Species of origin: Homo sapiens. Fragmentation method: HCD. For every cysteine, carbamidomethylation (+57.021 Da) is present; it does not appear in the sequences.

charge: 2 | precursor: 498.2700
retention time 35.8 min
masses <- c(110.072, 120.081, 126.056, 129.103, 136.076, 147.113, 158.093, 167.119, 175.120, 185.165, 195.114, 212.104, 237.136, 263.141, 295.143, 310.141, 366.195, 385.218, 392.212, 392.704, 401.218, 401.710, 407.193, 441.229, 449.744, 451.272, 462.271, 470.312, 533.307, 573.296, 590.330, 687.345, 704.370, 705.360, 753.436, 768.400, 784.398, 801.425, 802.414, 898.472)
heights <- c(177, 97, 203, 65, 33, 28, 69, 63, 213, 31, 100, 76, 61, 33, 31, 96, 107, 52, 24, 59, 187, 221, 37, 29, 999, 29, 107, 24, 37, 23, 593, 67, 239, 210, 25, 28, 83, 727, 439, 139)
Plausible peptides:
1. PPPNGASSLR (confident)
Chemical formula: C42H70N14O14; Calculated monoisotopic mass: 994.5196 Da; Mass error: +5.9 ppm; Bonds covered: 7 of 9; From protein: Amine oxidase [copper-containing] 2 (AOC2, O75106); Protein positions: 288-297; Organism: Homo sapiens; Precursor neutral mass: 994.525 Da
Fragment matches:
  449.744 y9 2+
  801.425 y8
  590.330 y6
  704.370 y7
  175.120 y1
  401.218 y8 2+
  898.472 y9
  462.271 y4
  195.114 b2
  784.398 y8-NH3
  212.104 int. PN
  158.093 y1-NH3
  687.345 y7-NH3
  167.119 a2
  392.704 y8-NH3 2+
  533.307 y5
  441.229 y9-NH3 2+
  392.212 y8-H2O 2+